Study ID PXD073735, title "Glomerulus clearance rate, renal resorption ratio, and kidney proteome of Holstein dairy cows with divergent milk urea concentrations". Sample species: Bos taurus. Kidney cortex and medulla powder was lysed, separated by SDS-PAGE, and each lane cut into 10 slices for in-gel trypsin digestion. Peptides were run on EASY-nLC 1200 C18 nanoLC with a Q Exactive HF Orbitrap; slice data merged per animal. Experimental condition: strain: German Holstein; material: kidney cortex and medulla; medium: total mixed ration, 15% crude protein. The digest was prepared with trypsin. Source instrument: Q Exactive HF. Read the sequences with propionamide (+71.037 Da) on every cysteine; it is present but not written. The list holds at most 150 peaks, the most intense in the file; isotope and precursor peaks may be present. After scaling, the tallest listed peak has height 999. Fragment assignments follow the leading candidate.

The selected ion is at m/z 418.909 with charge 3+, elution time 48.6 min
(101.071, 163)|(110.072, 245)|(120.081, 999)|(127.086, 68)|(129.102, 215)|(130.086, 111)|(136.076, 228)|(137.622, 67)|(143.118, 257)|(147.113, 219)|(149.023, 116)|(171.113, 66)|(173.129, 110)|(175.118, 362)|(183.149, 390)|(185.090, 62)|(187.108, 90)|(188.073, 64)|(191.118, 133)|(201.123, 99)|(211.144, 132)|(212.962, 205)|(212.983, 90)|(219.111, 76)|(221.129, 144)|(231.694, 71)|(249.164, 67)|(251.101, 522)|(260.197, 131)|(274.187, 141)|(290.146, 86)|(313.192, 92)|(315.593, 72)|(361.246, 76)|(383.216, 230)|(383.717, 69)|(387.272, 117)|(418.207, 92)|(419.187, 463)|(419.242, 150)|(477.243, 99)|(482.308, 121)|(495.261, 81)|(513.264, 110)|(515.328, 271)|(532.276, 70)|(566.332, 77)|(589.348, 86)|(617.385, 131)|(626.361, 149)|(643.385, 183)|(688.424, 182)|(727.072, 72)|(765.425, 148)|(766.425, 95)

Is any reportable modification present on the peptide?
No modifications to list.

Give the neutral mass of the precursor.
1253.705 Da; that is (m/z − 1.00728) times 3.

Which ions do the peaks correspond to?
175.118  y1
274.187  y2
387.272  y3
515.328  y4
643.385  y5
513.264  b6
626.361  y5-NH3
127.086  a2
101.071  immonium Q

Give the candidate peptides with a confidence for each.
GPSSALVQQLVR
Reliability: 99%

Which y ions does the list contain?
y1, y2, y3, y4 and y5.

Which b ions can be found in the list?
b6.

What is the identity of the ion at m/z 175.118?
The identity of the m/z 175.118 peak is y1: the last residue (R), charge 1+.